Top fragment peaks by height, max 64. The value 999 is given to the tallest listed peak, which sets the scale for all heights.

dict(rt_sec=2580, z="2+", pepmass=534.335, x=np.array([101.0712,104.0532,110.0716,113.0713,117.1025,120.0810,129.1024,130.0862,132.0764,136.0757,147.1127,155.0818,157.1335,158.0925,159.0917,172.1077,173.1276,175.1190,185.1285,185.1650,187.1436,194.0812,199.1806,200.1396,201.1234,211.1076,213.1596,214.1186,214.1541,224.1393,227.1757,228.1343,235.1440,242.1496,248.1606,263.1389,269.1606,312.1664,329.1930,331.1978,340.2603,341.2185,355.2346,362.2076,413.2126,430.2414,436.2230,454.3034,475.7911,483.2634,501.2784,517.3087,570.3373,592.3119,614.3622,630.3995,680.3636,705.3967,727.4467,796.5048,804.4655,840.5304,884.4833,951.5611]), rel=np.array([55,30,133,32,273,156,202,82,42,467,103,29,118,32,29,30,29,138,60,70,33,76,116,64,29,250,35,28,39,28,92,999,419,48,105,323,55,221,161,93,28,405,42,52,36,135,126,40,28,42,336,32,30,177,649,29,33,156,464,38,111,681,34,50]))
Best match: VQLIIATPGR
Conf.: 0.99
Molecular formula: C48H86N14O13 | Cleavages seen: 7 of 9 | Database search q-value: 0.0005 | From protein: ATP-dependent RNA helicase me31b (me31B, P23128) | Position in protein: 177-186 | Precursor neutral mass: 1066.655 Da
Marked peaks:
m/z 101.0712: Imm-Q
m/z 155.0818: int PG
m/z 157.1335: int IA-CO
m/z 158.0925: y1-NH3
m/z 175.1190: y1
m/z 185.1285: int IA
m/z 199.1806: int LI-CO
m/z 200.1396: a2
m/z 211.1076: b2-NH3
m/z 214.1541: int QL-CO
m/z 227.1757: int LI
m/z 228.1343: b2
m/z 242.1496: int QL
m/z 312.1664: y3-NH3
m/z 329.1930: y3
m/z 340.2603: int LII
m/z 341.2185: b3
m/z 355.2346: int QLI
m/z 413.2126: y4-NH3
m/z 430.2414: y4
m/z 454.3034: b4
m/z 475.7911: y9-H2O++
m/z 483.2634: y5-H2O
m/z 501.2784: y5
m/z 614.3622: y6
m/z 727.4467: y7
m/z 840.5304: y8
m/z 951.5611: y9-NH3

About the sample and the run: Material from Drosophila melanogaster was analysed. For digestion, trypsin was used. Measured on Q Exactive HF (HCD).